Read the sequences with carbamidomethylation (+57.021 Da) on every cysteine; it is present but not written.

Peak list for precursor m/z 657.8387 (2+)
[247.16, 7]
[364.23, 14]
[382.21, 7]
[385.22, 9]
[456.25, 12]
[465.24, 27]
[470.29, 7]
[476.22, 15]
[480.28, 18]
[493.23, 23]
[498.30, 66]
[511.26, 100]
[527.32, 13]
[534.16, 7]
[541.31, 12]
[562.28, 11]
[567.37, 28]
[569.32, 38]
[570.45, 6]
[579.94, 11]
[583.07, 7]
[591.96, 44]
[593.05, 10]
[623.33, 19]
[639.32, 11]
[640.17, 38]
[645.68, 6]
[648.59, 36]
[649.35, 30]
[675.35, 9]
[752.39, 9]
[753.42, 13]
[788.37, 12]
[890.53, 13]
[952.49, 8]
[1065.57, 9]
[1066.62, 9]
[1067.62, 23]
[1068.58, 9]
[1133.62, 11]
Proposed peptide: GVQEIIIHDQY (high)
Chemical formula: C59H91N15O19; Share of listed intensity explained: 23%; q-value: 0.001; Observed mass: 1313.663 Da
Matched peaks:
  527.32 b(5)+
  562.28 y(4)+
  567.37 b(10)++
  579.94 y(9)++
  623.33 b(6)-NH3+
  648.59 p-H2O++
  675.35 y(5)+
  753.42 b(7)+
  788.37 y(6)+
  890.53 b(8)+
  1133.62 b(10)+

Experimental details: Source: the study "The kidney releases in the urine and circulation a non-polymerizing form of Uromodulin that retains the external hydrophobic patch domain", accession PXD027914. Sample origin: Homo sapiens. Recorded for this sample: method: Orbitrap Fusion Lumos, chymotrypsin digest, CID. Digest: chymotrypsin. The spectra were recorded with CID fragmentation. Low-resolution MS/MS; allow 0.5 m/z on fragment masses.